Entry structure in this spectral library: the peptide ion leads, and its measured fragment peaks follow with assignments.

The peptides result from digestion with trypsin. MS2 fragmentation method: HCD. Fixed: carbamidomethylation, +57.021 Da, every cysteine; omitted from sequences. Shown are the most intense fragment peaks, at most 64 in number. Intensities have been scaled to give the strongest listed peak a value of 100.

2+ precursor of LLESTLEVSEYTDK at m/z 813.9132
159.0926 2
171.0760 2 internal ST-H2O
187.1445 3 internal TL-CO
189.0870 3 internal ST
199.0719 5 internal ES-H2O
199.1809 100 a2
199.2047 3
200.1418 3
201.1237 3
210.0256 4
215.1395 7 internal TL
217.0830 7 internal ES
227.1760 56 b2
227.2048 2
243.1346 16 internal LE
249.1587 2
262.1400 12 y2
263.1400 3
282.1111 2
282.1786 2
284.1619 5 internal STL-H2O
300.1198 8 internal EST-H2O
302.1713 4 internal STL
312.1562 3 internal LES-H2O
318.1290 4 internal EST
326.1719 3
328.2225 3 a3
330.1669 4 internal LES
356.2197 14 b3
363.1872 11 y3
380.1497 4
385.2105 3
390.1489 4
395.1937 4
413.2028 10
425.2047 3
431.2153 7 internal LEST
443.2502 5 b4
508.2681 4
526.2504 24 y4
544.2936 4 b5
560.2632 2
568.2416 3
583.7793 3 y10-H2O++
639.3740 4 b6-H2O
655.2922 10 y5
659.3251 2
742.3278 41 y6
841.3962 37 y7
952.4275 7 y8-H2O
970.4391 39 y8
1038.4644 2
1083.5237 34 y9
1166.5574 4 y10-H2O
1184.5752 19 y10
1235.5658 5
1253.5819 5 y11-H2O
1254.6003 3
1271.6041 40 y11
1364.6271 5
1382.6382 11 y12-H2O
1400.6453 41 y12
1513.7124 6
1514.7562 4
How sure: secure, 99%

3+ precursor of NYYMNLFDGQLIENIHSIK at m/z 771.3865
173.1293 7
175.1191 9
186.0870 6
197.1281 5
199.1808 5
200.1395 20
201.1243 6
216.0978 9
218.1503 13
223.1081 100
226.0826 9
228.1349 7
230.0767 6
233.0934 16
244.0931 18
246.0905 14
250.1193 80 a2
251.1017 13
260.1971 6 y2
261.1576 7
267.1187 7
276.0983 5
278.1130 30 b2
347.2317 11 y3
359.1796 10
365.1478 9
381.2109 21
391.1577 5
396.2180 5
404.1412 10
409.1554 16 internal YMN
410.1702 11
441.1777 23 b3
448.1878 6
484.2906 17 y4
494.3012 9
495.2951 8
512.2344 5
523.2480 6
641.3732 11
656.4178 8
676.3434 5
711.4180 16 y6
754.3466 5
763.3603 6
788.4389 12
826.4506 7
840.4708 19 y7
903.4630 22
904.4507 8
953.5343 25 y8
1026.5623 18
1050.5334 34
1066.6260 13 y9
1179.5781 18
1180.5594 7
1251.7045 15 y11
1276.5796 7
1293.6238 30
1349.7202 6 y12-NH3
1366.7407 13 y12
1367.7456 14 y12 iso1
1368.7267 7
1513.7966 11 y13
How sure: secure, 99%

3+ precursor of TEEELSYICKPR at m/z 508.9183
156.0768 12
159.1136 8
168.0662 21
169.1349 7
173.1284 10 internal LS-CO
175.1196 14 y1
183.1131 8 internal LS-H2O
185.0930 19
185.1652 40
199.1810 24
201.1242 15 internal LS
203.1026 100 a2
213.0874 16 b2-H2O
213.1596 7
215.1393 19 internal EL-CO
221.1290 85
223.1086 10
227.1764 7
230.0774 10
231.0981 63 b2
241.0837 20 internal EE-H2O
243.1353 7 internal EL
249.1237 13
249.1586 7
255.1450 6 y2-NH3
259.0927 37 internal EE
262.1407 13
272.1713 26 y2
288.0850 7
337.1938 10 y5++
343.1625 12
372.1796 7 internal EEL
374.6849 7
400.2674 13 y3
403.1992 22
425.2040 15
441.1988 9
452.7312 16
462.2427 33 y7++
518.7852 19 y8++
533.2879 9
560.3011 68 y4
583.3093 9 y9++
583.8019 7
596.3554 16
632.3542 16
638.8287 10 y10-H2O++
639.3200 8 y10-NH3++
647.8289 13 y10++
673.3812 49 y5
703.3494 7 y11-H2O++
716.3265 9
767.3543 33
768.3406 20
769.3677 7
789.4143 18
791.4244 7
804.4130 8
805.3823 31
836.4476 33 y6
904.4533 9
914.4247 7
923.4791 63 y7
1036.5701 15 y8
How sure: secure, 99%